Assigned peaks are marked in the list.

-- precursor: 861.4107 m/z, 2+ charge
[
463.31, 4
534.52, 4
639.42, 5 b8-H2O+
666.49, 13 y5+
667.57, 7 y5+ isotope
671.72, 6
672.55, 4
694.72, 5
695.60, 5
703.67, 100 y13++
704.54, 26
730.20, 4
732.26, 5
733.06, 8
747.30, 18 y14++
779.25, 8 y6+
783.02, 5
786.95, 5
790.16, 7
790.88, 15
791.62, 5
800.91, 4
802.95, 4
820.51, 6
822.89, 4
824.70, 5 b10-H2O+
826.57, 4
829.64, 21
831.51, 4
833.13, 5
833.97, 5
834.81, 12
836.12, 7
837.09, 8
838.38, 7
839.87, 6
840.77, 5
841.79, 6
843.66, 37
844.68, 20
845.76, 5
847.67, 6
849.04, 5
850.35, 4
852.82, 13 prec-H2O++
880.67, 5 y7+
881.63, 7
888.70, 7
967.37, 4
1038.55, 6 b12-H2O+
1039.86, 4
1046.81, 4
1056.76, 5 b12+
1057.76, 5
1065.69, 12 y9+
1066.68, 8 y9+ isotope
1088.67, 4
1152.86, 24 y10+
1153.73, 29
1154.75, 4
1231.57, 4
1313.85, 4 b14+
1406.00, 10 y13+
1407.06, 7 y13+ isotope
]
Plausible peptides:
1. AASSPGVSGQTIQESM(ox)R	confident
Modifications: oxidation on M16; Formula: C68H116N22O28S; Monoisotopic mass: 1720.8050 Da; Mass error: +1.1 ppm; Backbone bonds with an ion: 8 of 16; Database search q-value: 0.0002

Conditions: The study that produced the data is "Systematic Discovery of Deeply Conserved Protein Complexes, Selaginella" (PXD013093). The material is from Selaginella moellendorffii. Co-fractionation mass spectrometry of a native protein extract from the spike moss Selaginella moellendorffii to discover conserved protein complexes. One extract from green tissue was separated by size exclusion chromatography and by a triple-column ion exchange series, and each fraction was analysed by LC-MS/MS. Sample conditions: run type: fraction series; material: green tissue; extract: native protein extract, size exclusion chromatography; fraction: SEC fraction 12. For digestion, trypsin was used. Recorded on Orbitrap Fusion Lumos. Fragment tolerance: 0.5 m/z.